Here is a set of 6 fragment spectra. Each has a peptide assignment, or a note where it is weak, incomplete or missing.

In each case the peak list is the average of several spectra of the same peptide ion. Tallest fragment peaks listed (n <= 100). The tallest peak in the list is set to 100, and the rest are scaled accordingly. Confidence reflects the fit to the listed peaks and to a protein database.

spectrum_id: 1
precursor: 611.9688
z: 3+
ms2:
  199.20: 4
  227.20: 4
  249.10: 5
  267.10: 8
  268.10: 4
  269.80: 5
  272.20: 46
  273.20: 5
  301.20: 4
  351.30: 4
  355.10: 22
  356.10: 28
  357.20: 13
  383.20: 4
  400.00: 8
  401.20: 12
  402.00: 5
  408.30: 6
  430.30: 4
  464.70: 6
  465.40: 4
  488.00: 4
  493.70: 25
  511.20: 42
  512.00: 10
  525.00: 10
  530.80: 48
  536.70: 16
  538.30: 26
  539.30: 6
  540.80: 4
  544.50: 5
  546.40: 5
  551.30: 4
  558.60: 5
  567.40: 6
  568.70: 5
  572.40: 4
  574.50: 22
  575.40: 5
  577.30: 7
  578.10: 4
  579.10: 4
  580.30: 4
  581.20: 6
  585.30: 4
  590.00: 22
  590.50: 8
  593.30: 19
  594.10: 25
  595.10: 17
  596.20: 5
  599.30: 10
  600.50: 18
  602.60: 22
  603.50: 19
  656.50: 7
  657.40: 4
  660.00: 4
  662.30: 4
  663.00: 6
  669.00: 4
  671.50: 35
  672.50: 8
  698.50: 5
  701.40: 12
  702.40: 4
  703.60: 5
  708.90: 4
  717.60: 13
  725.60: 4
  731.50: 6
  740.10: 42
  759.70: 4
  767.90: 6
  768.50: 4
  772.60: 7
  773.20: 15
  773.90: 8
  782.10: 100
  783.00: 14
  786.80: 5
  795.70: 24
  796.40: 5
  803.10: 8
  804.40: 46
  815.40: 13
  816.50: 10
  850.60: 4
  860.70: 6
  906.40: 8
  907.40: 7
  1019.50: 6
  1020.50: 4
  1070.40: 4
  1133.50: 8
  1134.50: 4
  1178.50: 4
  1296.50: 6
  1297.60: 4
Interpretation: LLEHYSYLNYHEPR - 99%
Elemental formula: C85H120N22O24 | Matched intensity: 52% | Cleavages seen: 12 of 13 | Protein match: Reelin (Reln, P58751)
Labelled peaks: a2 at 199.20; b2 at 227.20; y2 at 272.20; b3 at 356.10; y3-H2O at 383.20; y3 at 401.20; y11+++ at 493.70; y12-H2O+++ at 530.80; y12+++ at 536.70; y4 at 538.30; y4 isotope at 539.30; y8++ at 546.40; b9++ at 567.40; y13+++ at 574.50; y9++ at 590.00; b5 at 656.50; b5 isotope at 657.40; y10++ at 671.50; y5 at 701.40; y5 isotope at 702.40; b11++ at 717.60; y11++ at 740.10; b12++ at 782.10; y12++ at 804.40; y6 at 815.40; b7 at 906.40; b8 at 1019.50; b8 isotope at 1020.50; b9 at 1133.50; b9 isotope at 1134.50; y9 at 1178.50; b10 at 1296.50; b10 isotope at 1297.60

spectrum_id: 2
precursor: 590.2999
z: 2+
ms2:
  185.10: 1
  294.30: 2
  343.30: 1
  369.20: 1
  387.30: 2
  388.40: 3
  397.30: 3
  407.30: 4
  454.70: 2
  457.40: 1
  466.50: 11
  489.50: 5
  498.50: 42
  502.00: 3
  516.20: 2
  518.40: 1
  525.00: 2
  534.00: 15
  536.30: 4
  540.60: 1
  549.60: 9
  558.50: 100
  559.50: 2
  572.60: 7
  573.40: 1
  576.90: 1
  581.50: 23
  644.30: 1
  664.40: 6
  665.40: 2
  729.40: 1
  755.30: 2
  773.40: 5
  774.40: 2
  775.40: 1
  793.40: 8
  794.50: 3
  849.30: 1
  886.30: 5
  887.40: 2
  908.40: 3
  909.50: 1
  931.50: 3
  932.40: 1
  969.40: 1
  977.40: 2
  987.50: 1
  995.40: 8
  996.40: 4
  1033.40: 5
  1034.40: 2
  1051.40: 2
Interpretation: LASDEKEIM[Oxidation]K - 99%
Elemental formula: C49H86N12O19S | Matched intensity: 49% | Cleavages seen: 9 of 9 | Protein match: Tubulointerstitial nephritis antigen-like (Tinagl1, Q9EQT5)
Labelled peaks: y2 at 294.30; b4 at 387.30; y6++ at 397.30; y3 at 407.30; y7++ at 454.70; y8++ at 498.50; b5 at 516.20; y9++ at 534.00; y4 at 536.30; parent-H2O++ at 581.50; y5 at 664.40; y5 isotope at 665.40; b7-H2O at 755.30; b7 at 773.40; b7 isotope at 774.40; y6 at 793.40; y6 isotope at 794.50; b8 at 886.30; b8 isotope at 887.40; y7 at 908.40; y7 isotope at 909.50; y8 at 995.40; y8 isotope at 996.40; b9 at 1033.40; b9 isotope at 1034.40

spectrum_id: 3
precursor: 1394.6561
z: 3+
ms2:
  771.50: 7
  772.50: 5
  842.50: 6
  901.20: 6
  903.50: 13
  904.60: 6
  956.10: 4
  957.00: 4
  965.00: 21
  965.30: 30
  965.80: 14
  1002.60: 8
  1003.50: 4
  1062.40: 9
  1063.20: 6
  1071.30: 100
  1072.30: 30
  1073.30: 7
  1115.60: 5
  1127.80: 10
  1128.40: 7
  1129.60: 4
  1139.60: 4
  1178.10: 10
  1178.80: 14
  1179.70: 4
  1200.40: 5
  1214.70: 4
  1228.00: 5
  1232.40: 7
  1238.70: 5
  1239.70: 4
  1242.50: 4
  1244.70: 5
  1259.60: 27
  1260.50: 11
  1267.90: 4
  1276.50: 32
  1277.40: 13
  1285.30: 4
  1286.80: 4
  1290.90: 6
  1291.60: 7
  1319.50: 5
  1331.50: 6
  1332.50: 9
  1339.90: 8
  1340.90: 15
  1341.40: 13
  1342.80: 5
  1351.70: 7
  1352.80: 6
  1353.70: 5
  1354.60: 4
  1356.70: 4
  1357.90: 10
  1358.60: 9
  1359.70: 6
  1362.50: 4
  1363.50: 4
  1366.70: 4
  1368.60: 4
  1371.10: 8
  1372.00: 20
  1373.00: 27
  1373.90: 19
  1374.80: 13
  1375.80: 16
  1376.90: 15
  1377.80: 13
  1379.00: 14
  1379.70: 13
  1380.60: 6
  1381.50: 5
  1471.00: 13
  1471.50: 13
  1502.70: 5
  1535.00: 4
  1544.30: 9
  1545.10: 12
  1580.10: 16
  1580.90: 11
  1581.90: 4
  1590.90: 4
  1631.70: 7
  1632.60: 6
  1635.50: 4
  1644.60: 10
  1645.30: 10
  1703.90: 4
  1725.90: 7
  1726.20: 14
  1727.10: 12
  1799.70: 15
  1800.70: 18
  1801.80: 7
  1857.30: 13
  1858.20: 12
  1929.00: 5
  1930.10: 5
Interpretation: LNEIDFYEAFMEEPVTIPDKPNSEEEIVSFVEEHR - 99%
Elemental formula: C187H277N43O64S | Matched intensity: 32% | Cleavages seen: 14 of 34 | Protein match: Calsequestrin-1 (Casq1, P19633)
Labelled peaks: y7 at 903.50; y7 isotope at 904.60; y16++ or b16++ at 965.30; y8 at 1002.60; y8 isotope at 1003.50; y18++ at 1071.30; y19++ or b19++ at 1127.80; y20++ at 1178.10; y10 at 1244.70; y22++ at 1276.50; y23++ or b23++ at 1340.90; y25++ at 1471.00; y26++ at 1544.30; y27++ at 1580.10; b27++ at 1590.90; y28++ at 1644.60; y14 at 1703.90; y29++ at 1726.20; y30++ at 1799.70; y31++ at 1857.30

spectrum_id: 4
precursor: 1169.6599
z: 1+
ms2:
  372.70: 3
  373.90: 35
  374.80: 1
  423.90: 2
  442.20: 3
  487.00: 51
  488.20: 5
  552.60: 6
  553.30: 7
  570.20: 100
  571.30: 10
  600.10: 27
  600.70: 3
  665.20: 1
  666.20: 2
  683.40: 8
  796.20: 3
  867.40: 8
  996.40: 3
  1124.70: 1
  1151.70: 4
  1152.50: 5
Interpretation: [Acetyl]-MEALIPVINK - 98%
Elemental formula: C53H92N12O15S | Matched intensity: 82% | Cleavages seen: 5 of 9 | Protein match: Dynamin-1-like protein (Dnm1l, O35303)
Labelled peaks: b3 at 373.90; b3 isotope at 374.80; b4 at 487.00; y5 at 570.20; y5 isotope at 571.30; b5 at 600.10; y6-H2O at 665.20; y8 at 867.40; y9 at 996.40

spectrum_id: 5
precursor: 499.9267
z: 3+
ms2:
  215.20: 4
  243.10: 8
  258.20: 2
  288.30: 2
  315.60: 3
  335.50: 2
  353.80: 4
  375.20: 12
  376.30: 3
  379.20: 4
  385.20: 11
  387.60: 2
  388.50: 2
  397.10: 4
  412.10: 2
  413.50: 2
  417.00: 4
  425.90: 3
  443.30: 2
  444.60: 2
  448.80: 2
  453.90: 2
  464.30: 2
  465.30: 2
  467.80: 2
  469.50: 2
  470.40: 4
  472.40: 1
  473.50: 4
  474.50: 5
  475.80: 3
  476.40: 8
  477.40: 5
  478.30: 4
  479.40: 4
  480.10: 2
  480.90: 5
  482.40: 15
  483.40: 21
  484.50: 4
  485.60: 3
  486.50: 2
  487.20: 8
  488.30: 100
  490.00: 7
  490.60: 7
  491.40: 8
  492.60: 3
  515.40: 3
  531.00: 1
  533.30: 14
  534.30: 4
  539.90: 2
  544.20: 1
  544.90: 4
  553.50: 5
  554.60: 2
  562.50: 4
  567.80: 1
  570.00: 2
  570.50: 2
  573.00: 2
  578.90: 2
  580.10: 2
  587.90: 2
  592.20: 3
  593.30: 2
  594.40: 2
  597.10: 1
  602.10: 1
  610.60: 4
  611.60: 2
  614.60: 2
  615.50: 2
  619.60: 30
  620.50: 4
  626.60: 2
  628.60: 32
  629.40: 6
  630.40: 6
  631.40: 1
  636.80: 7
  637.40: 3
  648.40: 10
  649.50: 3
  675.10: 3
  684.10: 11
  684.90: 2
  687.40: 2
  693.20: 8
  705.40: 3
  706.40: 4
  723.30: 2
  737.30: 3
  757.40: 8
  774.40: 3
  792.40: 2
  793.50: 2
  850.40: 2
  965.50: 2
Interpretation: IEVHINSGDGTSLR - 99%
Elemental formula: C62H104N20O23 | Matched intensity: 31% | Cleavages seen: 8 of 13
Labelled peaks: b2 at 243.10; y3 at 375.20; y3 isotope at 376.30; b9++ at 483.40; y5 at 533.30; y5 isotope at 534.30; y11++ at 578.90; y12-H2O++ at 619.60; y12++ at 628.60; y6 at 648.40; y6 isotope at 649.50; y13-H2O++ at 684.10; y13++ at 693.20; y7 at 705.40; b6 at 706.40; y8 at 792.40

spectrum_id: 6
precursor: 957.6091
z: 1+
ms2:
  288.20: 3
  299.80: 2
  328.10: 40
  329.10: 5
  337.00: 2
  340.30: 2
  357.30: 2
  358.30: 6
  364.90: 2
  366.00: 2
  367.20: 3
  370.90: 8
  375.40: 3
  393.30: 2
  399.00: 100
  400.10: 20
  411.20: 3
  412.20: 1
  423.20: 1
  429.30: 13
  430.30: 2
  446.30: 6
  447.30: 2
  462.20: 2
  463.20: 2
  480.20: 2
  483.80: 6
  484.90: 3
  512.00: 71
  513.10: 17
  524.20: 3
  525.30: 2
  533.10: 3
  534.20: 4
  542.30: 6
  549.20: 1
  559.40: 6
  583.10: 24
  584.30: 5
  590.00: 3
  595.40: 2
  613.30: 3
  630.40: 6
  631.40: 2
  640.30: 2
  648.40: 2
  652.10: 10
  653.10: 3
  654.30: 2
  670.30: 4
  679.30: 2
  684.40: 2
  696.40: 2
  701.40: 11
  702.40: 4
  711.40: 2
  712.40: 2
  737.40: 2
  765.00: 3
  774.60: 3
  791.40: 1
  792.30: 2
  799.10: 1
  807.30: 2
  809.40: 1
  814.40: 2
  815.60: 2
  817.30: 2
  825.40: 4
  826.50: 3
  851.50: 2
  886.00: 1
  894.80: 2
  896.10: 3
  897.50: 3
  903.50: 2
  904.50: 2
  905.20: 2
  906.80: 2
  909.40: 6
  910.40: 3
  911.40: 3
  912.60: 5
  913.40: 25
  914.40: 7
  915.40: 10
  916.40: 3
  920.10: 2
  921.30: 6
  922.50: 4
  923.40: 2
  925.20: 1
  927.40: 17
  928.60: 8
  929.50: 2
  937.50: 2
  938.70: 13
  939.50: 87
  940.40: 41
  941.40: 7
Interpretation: IITALAISR - 50%; ILTALAISR - 50%
Labelled peaks (top candidate): b3 at 328.10; b4 at 399.00; b4 isotope at 400.10; b5 at 512.00; b5 isotope at 513.10; b6 at 583.10; parent-H2O at 939.50

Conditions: Origin (species): Rattus norvegicus. Acquired with CID fragmentation. Fragments were measured at unit resolution, so match them within 0.5 m/z.